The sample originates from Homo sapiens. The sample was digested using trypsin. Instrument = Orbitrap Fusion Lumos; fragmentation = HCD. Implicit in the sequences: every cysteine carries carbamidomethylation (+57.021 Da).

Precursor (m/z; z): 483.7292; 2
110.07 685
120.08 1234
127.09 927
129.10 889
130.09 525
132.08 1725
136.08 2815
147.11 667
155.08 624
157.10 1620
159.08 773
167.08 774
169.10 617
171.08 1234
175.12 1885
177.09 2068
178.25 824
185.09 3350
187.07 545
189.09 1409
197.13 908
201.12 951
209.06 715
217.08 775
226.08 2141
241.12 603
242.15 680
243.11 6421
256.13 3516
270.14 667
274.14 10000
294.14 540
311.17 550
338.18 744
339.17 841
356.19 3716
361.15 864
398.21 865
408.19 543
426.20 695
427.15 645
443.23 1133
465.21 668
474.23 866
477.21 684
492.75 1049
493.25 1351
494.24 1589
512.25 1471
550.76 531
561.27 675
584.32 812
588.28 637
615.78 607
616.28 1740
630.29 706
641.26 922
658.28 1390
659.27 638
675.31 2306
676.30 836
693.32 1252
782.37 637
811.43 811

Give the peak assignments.
y2 +SA at 177.09, y3 +P at 274.14, b2 +NQ at 243.11, b3 +L at 356.19, b4 +S at 443.23, b6 +SY at 693.32, y2-H2O at 159.08, y3-H2O at 256.13, b2-NH3 at 226.08, b3-H2O at 338.18, b3-NH3 at 339.17, b4-NH3 at 426.20, b5-H2O at 512.25, b6-H2O at 675.31, internal-PS-CO at 157.10, internal-PS-H2O at 167.08, internal-PS at 185.09, internal-LS at 201.12, internal-QL at 242.15, Y immonium at 136.08

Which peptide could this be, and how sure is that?
NQLSSYPSA
Certainty: 99%

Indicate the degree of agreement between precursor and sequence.
The expected m/z is 483.7300, making the error -1.6 ppm.

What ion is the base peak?
mz=274.14; ion=y3; description=the last 3 residues (PSA), charge 1+